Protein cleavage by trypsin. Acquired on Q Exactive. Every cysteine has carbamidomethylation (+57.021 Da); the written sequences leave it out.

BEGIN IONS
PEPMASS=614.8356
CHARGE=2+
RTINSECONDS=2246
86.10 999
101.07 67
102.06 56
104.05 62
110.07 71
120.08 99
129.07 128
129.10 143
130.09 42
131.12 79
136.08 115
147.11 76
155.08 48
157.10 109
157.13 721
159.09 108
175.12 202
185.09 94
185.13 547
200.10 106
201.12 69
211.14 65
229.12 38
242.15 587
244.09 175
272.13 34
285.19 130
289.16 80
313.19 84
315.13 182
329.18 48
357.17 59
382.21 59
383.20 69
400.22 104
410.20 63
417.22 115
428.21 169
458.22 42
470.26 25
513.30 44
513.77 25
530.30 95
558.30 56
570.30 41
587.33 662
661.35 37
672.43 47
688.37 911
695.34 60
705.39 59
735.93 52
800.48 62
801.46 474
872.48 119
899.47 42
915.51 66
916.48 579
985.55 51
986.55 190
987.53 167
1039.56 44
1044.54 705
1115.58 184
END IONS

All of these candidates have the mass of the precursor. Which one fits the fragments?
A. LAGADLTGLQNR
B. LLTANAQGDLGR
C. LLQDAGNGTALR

A, sequence LAGADLTGLQNR. The b and y ions that match come to 16 for A, 4 for B and 5 for C.

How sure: very strong
Fragment assignments: 175.12 [y1+], 289.16 [y2+], 417.22 [y3+], 530.30 [y4+], 587.33 [y5+], 688.37 [y6+], 801.46 [y7+], 916.48 [y8+], 987.53 [y9+], 1044.54 [y10+], 1115.58 [y11+], 558.30 [y11++], 185.13 [b2+], 242.15 [b3+], 313.19 [b4+], 428.21 [b5+], 272.13 [y2-NH3+], 570.30 [y5-NH3+], 513.77 [y10-H2O++], 410.20 [b5-H2O+], 157.13 [a2+], 285.19 [a4+], 400.22 [a5+], 129.07 [internal AG], 200.10 [internal AGA], 201.12 [internal DL-CO], 229.12 [internal DL], 244.09 [internal GAD], 315.13 [internal AGAD], 357.17 [internal GADL], 86.10 [imm L/I], 101.07 [imm Q]